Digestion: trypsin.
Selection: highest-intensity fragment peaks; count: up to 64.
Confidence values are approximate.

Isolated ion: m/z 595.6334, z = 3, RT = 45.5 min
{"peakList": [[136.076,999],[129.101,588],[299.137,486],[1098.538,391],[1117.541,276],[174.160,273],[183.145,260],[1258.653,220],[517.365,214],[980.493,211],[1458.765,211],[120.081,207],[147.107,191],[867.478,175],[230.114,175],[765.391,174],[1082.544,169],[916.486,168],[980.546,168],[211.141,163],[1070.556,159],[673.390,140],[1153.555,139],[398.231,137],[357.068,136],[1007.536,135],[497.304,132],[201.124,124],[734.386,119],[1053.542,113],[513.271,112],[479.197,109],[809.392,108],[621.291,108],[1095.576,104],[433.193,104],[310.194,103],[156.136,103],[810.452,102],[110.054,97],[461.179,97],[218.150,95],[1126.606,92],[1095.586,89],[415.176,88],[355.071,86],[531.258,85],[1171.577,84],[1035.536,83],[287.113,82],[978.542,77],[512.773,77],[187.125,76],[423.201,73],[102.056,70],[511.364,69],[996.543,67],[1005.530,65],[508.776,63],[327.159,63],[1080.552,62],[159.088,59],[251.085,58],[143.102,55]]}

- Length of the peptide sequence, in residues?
  It has 16 residues.

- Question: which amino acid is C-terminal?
  Lysine (K)

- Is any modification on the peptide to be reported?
  None to report.

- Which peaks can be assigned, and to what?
  218.150: y2, 673.390: y7, 810.452: y8, 867.478: y9, 980.546: y10, 1095.576: y11, 1258.653: y12, 1458.765: y14, 201.124: y2-NH3, 299.137: a2, 423.201: internal DIGH, 136.076: imm Y

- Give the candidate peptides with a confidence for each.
  YYSIYDIGHDAVGLAK [0.99]

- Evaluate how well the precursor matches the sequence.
  Taking 595.6333 as the calculated m/z, the error equals +0.2 ppm.

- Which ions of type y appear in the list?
  y2, y7, y8, y9, y10, y11, y12 and y14.

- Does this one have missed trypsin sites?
  None.

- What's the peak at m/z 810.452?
  At m/z 810.452: y8, corresponding to the last 8 residues (HDAVGLAK), charge 1+.